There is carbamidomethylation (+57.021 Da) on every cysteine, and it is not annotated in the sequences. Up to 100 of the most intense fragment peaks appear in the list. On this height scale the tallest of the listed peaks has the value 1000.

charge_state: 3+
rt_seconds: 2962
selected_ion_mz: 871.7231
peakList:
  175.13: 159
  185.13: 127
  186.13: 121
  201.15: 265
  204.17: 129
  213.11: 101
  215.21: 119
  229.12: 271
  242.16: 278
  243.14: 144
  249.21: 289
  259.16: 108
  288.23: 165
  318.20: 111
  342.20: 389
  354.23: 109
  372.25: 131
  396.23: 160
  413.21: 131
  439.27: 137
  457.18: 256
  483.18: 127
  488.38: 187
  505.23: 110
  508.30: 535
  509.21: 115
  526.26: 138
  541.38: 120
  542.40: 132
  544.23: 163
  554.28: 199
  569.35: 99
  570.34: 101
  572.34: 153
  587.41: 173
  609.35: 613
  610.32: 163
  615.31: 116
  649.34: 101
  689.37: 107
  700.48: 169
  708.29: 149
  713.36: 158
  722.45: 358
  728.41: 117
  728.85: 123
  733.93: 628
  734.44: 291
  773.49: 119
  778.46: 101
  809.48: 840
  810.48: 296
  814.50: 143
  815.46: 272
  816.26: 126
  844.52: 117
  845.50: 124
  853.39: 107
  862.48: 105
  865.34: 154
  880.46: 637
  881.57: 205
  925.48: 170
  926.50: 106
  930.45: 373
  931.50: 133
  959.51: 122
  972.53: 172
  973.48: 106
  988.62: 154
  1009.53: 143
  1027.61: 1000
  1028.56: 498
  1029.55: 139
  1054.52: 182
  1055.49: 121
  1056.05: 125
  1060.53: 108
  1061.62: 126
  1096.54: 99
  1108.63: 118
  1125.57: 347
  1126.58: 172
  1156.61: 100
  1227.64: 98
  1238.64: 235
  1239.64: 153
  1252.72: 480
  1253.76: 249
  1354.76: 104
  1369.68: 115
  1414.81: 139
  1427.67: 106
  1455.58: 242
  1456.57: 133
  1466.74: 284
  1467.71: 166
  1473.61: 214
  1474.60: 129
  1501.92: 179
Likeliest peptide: ELEEAQDDPDEDSIFASLTGFER, very high, 99%
Elemental formula: C111H165N27O46
Monoisotopic mass: 2612.1402 Da
Intensity explained: 42%
Bond coverage: 13 of 22
Protein: Uncharacterized protein (Nmar_1074, A9A4J2)
Taxon: Nitrosopumilus maritimus
Observed mass: 2612.147 Da
Ions assigned: y1 +R 175.13, y4 +GFE 508.30, y5 +T 609.35, y6 +L 722.45, y7 +S 809.48, y8 +A 880.46, y9 +F 1027.61, y11 +SI 1227.64, b3 +ELE 372.25, b5 +EA 572.34, b7 +QD 815.46, b8 +D 930.45, b13 1473.61, y8-H2O 862.48, b3-H2O 354.23, b5-H2O 554.28, b10-NH3 1125.57, b13-H2O 1455.58, a2 215.21, y9-H2O or b9-H2O 1009.53, y4 M+1 509.21, y5 M+1 610.32, y7 M+1 810.48, y8 M+1 881.57, b8 M+1 931.50, y9 M+1 1028.56, b10-NH3 M+1 1126.58, b13-H2O M+1 1456.57, b13 M+1 1474.60

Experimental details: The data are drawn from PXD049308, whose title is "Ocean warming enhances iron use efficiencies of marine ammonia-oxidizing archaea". Sample from Nitrosopumilus maritimus SCM1. The sample: strain: SCM1; material: whole cells; medium: trace metal clean medium with 1 mM ammonia. The sample was digested using trypsin. The experiment used Orbitrap Fusion as its mass spectrometer. Fragment m/z values are accurate only to about 0.5.